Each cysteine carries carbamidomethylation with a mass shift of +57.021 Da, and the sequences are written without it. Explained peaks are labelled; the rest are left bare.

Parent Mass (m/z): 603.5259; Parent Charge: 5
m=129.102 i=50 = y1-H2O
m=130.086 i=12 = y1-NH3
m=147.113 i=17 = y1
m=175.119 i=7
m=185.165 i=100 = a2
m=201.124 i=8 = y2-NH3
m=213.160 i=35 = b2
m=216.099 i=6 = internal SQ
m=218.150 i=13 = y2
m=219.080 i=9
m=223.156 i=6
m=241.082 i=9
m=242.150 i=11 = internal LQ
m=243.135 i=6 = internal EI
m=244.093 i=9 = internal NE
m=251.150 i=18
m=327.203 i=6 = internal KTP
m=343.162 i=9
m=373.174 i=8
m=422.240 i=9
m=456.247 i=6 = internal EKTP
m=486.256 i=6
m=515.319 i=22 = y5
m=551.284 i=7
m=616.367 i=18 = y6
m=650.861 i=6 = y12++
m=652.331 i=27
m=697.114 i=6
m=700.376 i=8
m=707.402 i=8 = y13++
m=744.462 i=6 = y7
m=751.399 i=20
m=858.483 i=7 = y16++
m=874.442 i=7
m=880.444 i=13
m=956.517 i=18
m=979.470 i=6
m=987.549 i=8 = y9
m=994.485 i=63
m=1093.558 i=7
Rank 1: VLQEESQNKEISSKIEALNEKTPSLAK
Match probability: 90%
Chemical formula: C129H221N35O47
Precursor error: -1.6 ppm
Protein's organism: Homo sapiens
Measured neutral mass: 3012.593 Da

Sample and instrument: Source organism: Homo sapiens. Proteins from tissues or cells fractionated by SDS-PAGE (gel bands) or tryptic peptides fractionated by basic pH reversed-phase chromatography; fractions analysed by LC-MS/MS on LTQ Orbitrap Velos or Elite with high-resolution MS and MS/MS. The sample: clinical group: histologically normal; time: fetal; material: liver; extract: basic reversed-phase peptide fractionation; method: basic reversed-phase fractionation, LTQ Orbitrap Elite; fraction: 09. Proteolytic enzyme: trypsin. Precursor fragmentation: HCD.